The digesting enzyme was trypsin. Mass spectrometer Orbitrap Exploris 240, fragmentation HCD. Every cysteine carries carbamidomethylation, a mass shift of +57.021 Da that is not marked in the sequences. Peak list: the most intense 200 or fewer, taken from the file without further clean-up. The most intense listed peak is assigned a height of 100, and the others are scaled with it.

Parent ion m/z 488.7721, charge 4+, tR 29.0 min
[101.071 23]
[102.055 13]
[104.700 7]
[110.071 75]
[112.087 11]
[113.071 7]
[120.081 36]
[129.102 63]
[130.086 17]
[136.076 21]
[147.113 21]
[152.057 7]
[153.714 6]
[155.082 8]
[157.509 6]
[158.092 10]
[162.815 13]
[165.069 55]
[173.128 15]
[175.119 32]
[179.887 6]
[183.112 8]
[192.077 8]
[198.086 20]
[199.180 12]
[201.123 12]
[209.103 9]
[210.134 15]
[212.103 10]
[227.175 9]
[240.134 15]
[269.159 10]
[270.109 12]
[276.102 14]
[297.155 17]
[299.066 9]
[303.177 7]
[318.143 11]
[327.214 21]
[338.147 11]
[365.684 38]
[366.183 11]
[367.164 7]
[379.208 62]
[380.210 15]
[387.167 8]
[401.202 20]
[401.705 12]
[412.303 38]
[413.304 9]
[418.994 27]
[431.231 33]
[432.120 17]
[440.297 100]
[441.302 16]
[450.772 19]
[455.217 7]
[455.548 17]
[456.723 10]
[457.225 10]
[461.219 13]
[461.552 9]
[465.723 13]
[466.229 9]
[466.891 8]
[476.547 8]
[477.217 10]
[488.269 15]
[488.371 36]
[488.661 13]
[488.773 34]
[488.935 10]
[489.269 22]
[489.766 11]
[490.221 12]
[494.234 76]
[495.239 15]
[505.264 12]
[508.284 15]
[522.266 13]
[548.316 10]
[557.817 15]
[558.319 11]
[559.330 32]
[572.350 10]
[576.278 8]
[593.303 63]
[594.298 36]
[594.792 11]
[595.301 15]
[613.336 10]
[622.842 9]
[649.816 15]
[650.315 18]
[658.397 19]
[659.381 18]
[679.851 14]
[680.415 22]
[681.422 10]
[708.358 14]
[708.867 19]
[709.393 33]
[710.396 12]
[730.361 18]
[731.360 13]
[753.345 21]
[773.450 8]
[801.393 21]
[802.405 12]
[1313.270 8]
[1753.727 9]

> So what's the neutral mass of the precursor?
Subtract 1.00728 from the m/z and multiply the result by 4: 1951.059 Da.

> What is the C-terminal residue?
Arginine, i.e. R.

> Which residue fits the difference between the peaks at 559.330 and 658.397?
The gap equals 99.067 and corresponds to valine (V), which has a residue mass of 99.068.

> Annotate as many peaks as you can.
[(175.119, "y1"), (303.177, "y3"), (431.231, "y5"), (559.330, "y6"), (658.397, "y7"), (450.772, "y9++"), (508.284, "y10++"), (557.817, "y11++"), (679.851, "y13++"), (708.358, "y14++"), (327.214, "b3"), (440.297, "b4"), (709.393, "b7"), (158.092, "y1-NH3"), (613.336, "y12-H2O++"), (412.303, "a4"), (488.773, "parent++++"), (270.109, "internal PGD"), (102.055, "E immonium"), (112.087, "R-NH3 immonium"), (413.304, "a4 isotope"), (441.302, "b4 isotope"), (558.319, "y11++ isotope"), (710.396, "b7 isotope")]

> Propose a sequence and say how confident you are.
RLGLPGDEVDNKVKGAAGR
Posterior probability: 99%